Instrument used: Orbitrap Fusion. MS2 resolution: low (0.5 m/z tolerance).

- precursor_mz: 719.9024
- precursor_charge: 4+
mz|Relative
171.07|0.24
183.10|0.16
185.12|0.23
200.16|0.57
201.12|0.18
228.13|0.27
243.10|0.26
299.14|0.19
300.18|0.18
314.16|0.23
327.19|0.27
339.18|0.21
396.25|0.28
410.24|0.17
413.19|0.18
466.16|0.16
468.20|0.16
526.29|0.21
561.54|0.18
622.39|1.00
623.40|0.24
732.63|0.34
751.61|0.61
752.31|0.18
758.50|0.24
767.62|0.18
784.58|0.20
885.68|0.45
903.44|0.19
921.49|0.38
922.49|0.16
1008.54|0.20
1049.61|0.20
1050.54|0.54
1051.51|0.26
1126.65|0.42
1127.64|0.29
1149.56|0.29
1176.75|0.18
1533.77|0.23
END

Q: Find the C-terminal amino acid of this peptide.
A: Lysine (K)

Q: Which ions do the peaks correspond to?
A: 396.25 is y3 | 622.39 is y5 | 758.50 is y6 | 921.49 is y7 | 1050.54 is y8 | 1149.56 is y9 | 1533.77 is y13 | 767.62 is y13^2+ | 885.68 is y15^2+ | 1049.61 is y18^2+ | 732.63 is y19^3+ | 1126.65 is y20^2+ | 751.61 is y20^3+ | 784.58 is y21^3+ | 171.07 is b2 | 299.14 is b3 | 413.19 is b4 | 526.29 is b5 | 1008.54 is b10 | 1176.75 is b22^2+ | 623.40 is y5 M+1 | 922.49 is y7 M+1 | 1051.51 is y8 M+1

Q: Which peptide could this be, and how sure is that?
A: VAQNLVGPDNVHVALSLVEYK[Label:13C(6)15N(2)]PELQK[Label:13C(6)15N(2)] (0.99)

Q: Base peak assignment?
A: m/z 622.39 corresponds to y5, i.e. the last 5 residues (PELQK), charge 1+.